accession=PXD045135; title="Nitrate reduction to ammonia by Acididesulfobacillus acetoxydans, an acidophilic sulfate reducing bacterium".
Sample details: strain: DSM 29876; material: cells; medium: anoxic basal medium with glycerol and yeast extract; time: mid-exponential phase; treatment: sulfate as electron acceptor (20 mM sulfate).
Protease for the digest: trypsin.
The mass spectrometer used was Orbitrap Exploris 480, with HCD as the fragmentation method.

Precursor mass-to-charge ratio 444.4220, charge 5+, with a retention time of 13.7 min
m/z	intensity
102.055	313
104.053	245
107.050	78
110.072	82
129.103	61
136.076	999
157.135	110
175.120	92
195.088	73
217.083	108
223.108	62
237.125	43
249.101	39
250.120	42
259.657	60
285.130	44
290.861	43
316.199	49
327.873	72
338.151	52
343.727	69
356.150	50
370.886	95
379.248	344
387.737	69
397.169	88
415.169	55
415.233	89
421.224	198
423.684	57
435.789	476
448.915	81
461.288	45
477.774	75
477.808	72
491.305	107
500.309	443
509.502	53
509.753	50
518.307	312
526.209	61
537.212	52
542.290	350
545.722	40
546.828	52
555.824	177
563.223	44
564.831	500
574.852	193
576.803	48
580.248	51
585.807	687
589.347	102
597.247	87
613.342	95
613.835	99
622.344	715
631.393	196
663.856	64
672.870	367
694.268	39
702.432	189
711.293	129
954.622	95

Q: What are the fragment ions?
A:
175.120 → y1 +R
343.727 → y5 2+
379.248 → y6 2+ +A
435.789 → y7 2+ +L
290.861 → y7 3+
500.309 → y8 2+ +E
564.831 → y9 2+ +E
622.344 → y10 2+ +D
415.233 → y10 3+
672.870 → y11 2+ +T
448.915 → y11 3+
397.169 → b3 +MQH
526.209 → b4 +E
597.247 → b5 +A
711.293 → b6 +N
356.150 → b6 2+
545.722 → b9 2+ +YTD
491.305 → y8-H2O 2+
555.824 → y9-H2O 2+
613.342 → y10-H2O 2+
613.835 → y10-NH3 2+
694.268 → b6-NH3
537.212 → b9-NH3 2+
217.083 → internal-TD
338.151 → internal-HEA
102.055 → Imm-E
104.053 → Imm-M
110.072 → Imm-H
136.076 → Imm-Y

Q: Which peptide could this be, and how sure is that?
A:
#1 MQHEANYTDEELAKRNLR [0.99]